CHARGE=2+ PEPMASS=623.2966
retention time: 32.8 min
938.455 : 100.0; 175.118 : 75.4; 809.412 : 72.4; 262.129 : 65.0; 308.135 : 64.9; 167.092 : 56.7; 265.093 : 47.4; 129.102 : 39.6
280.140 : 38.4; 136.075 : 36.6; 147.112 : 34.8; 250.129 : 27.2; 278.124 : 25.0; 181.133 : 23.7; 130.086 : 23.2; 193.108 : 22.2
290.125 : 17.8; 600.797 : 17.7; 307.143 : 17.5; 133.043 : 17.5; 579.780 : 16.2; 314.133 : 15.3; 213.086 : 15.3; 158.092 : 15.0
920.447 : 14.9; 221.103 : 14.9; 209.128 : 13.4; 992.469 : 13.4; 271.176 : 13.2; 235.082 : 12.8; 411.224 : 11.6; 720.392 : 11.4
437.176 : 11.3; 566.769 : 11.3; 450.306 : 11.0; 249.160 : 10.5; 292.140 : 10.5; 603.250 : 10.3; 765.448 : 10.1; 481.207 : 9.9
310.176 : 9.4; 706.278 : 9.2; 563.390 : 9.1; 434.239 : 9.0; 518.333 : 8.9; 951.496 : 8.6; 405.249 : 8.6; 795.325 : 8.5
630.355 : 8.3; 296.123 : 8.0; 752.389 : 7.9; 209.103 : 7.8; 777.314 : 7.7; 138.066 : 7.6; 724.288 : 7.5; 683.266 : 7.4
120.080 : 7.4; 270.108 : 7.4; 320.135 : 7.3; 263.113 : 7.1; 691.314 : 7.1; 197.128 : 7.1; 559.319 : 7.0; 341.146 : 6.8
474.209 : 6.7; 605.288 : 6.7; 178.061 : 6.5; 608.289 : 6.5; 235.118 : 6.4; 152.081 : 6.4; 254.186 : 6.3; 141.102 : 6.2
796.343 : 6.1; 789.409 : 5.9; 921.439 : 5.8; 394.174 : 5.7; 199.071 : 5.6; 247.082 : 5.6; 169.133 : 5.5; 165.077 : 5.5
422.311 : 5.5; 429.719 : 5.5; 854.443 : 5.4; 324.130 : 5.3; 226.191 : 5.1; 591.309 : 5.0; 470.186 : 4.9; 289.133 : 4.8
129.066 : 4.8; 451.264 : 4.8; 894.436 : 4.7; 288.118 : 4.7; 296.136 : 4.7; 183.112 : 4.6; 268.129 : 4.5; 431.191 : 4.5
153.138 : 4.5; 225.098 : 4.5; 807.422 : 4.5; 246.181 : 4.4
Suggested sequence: not identified

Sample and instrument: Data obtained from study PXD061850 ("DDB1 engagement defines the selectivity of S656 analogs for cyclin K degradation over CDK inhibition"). The biological material was derived from Homo sapiens. Conditions of this sample: strain: OCI-AML5; material: cells. Proteolysis was carried out with trypsin. The fragmentation method was HCD, and the measurements were made on Q Exactive HF.